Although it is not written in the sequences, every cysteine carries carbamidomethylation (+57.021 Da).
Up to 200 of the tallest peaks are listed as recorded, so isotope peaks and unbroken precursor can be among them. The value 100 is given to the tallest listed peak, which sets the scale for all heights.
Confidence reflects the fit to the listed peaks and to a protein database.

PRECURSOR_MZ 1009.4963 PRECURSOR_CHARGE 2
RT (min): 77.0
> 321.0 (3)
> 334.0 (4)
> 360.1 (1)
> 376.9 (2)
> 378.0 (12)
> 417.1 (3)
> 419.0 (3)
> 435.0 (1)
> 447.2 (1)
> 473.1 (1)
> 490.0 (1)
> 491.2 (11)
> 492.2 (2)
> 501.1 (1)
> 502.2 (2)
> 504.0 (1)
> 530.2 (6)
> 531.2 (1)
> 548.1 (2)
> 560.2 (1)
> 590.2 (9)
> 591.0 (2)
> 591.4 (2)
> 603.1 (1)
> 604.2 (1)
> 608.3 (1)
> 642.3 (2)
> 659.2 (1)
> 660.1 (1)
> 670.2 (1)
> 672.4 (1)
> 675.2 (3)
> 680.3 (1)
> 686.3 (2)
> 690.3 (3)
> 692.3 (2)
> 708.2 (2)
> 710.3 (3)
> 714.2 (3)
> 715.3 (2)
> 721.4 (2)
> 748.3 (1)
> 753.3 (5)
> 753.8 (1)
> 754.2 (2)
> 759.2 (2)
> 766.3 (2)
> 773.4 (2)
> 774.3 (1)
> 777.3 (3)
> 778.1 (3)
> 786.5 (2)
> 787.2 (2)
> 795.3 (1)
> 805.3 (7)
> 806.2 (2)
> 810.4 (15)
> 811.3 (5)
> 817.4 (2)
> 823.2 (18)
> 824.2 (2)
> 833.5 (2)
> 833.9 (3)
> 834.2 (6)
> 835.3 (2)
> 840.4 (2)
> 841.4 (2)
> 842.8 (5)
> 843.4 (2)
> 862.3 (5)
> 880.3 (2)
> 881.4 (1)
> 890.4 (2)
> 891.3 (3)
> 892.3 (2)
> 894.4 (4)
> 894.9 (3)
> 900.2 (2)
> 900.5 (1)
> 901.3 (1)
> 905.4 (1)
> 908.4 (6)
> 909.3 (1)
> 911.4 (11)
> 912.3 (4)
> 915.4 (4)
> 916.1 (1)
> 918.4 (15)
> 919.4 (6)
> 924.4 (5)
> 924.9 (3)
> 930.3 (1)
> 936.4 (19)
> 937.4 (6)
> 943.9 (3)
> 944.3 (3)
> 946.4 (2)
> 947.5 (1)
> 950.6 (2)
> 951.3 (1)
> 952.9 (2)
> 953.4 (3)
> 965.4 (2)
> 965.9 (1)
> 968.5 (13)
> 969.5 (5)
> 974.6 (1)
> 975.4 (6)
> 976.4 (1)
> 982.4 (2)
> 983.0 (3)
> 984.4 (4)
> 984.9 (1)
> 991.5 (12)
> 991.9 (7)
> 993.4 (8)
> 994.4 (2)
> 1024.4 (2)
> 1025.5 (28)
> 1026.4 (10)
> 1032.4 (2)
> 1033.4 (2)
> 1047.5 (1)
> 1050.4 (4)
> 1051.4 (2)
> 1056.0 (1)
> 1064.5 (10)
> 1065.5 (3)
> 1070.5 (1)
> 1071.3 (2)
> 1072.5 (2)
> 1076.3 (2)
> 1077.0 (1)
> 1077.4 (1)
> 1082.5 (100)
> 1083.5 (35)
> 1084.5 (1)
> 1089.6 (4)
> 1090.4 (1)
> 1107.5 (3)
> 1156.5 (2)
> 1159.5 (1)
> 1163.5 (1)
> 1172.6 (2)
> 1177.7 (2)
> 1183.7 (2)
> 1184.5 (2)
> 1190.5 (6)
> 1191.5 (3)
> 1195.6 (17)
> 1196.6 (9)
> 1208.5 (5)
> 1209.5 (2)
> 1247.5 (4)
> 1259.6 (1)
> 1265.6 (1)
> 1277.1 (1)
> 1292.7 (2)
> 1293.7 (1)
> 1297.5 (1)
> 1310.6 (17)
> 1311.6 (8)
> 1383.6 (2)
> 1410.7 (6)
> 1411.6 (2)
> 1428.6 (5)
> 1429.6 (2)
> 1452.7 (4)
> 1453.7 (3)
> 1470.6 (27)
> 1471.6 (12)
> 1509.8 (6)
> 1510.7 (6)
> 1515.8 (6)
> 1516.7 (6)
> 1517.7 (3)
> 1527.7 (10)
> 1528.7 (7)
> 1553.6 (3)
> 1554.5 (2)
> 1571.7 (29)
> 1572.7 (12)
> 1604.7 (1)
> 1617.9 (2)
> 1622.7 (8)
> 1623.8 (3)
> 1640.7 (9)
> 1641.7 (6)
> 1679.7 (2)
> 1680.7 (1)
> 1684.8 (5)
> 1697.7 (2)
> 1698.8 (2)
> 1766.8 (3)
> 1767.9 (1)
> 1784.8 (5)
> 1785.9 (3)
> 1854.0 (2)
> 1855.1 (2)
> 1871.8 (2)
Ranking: {"IGYLTCDIGGGTGYVLGSSK": "very strong, 99%"}
Mods: only the fixed ones | Chemical formula: C88H140N22O30S | Precursor mass error: -2.3 ppm | Matched intensity: 70% | Bonds covered: 18 of 19 | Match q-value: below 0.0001 | Order not shown by the fragments: I1-G2
Peak identities:
y4 378.0
y5 +L 491.2
y6 +V 590.2
y7 +Y 753.3
y8 +G 810.4
y9 +T 911.4
y10 +G 968.5
y11 +G 1025.5
y12 +G 1082.5
y13 +I 1195.6
y14 +D 1310.6
y15 +C 1470.6
y16 +T 1571.7
y17 +L 1684.8
y18(2+) +Y 924.4
b7 823.2
b8 +I 936.4
b9 +G 993.4
b10 +G 1050.4
b11 +G 1107.5
b12 +T 1208.5
b14 +GY 1428.6
b15 +V 1527.7
b16 +L 1640.7
b17 +G 1697.7
b18 +S 1784.8
b19 +S 1871.8
y9-17 894.4
y12-18 1064.5
y14-18 1292.7
y15-18 1452.7
y16-18 1553.6
b5-18 530.2
b6-18 690.3
b7-18 805.3
b8-18 918.4
b9-18 975.4
b10-18 1032.4
b11-18 1089.6
b12-18 1190.5
b13-18 1247.5
b16-18 1622.7
b18-18 1766.8
a8 908.4
a9 965.4
y5 iso1 492.2
b5-18 iso1 531.2
b7-18 iso1 806.2
y8 iso1 811.3
b7 iso1 824.2
y9 iso1 912.3
b8-18 iso1 919.4
b8 iso1 937.4
y10 iso1 969.5
b9-18 iso1 976.4
b9 iso1 994.4
y11 iso1 1026.4
b10 iso1 1051.4
y12 iso1 1083.5
b11-18 iso1 1090.4
b12-18 iso1 1191.5
y13 iso1 1196.6
b12 iso1 1209.5
y14-18 iso1 1293.7
y14 iso1 1311.6
b14 iso1 1429.6
y15 iso1 1471.6
b15 iso1 1528.7
y16-18 iso1 1554.5
y16 iso1 1572.7
b16-18 iso1 1623.8
b16 iso1 1641.7
b17 iso1 1698.8
b18-18 iso1 1767.9
b18 iso1 1785.9

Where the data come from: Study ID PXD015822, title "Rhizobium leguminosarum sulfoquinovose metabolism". Derived from Rhizobium cf. leguminosarum. Sample conditions: material: whole cell lysate; treatment: sulfoquinovose. The proteins were cleaved with trypsin. MS instrument: LTQ Orbitrap Elite | fragmentation: CID. Fragment masses are of low resolution, good to about 0.5 m/z.